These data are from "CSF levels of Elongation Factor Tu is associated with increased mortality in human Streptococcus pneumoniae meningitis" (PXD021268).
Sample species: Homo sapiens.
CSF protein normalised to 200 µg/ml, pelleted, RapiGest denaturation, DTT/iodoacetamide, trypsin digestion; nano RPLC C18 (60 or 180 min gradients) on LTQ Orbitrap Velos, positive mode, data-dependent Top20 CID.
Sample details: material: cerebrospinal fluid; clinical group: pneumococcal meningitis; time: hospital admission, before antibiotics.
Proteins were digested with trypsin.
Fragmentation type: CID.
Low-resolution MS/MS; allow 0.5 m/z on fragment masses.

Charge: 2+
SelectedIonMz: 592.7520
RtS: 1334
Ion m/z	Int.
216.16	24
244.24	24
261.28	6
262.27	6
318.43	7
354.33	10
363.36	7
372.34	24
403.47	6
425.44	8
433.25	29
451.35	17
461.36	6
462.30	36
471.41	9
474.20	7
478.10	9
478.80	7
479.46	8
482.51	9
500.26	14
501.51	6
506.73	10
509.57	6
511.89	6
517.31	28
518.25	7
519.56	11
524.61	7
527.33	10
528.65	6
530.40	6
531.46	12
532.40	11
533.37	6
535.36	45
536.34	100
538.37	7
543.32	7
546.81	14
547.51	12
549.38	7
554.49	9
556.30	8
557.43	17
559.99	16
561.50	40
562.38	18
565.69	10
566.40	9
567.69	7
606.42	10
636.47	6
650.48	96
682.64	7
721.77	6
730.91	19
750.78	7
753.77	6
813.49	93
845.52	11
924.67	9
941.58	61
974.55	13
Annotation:
y2: 262.27
y3: 425.44
y6: 650.48
y7: 813.49
y8: 941.58
y8++: 471.41
b2: 244.24
b3: 372.34
b4: 535.36
b5: 606.42
b3-H2O: 354.33
b4-H2O: 517.31
a2: 216.16
Match: (+57.02)-DAQYAPGYDK
Posterior probability: 0.45
Could also be: D(+57.02)AQYAPGYDK (0.40)
The doubt is over which residue is modified.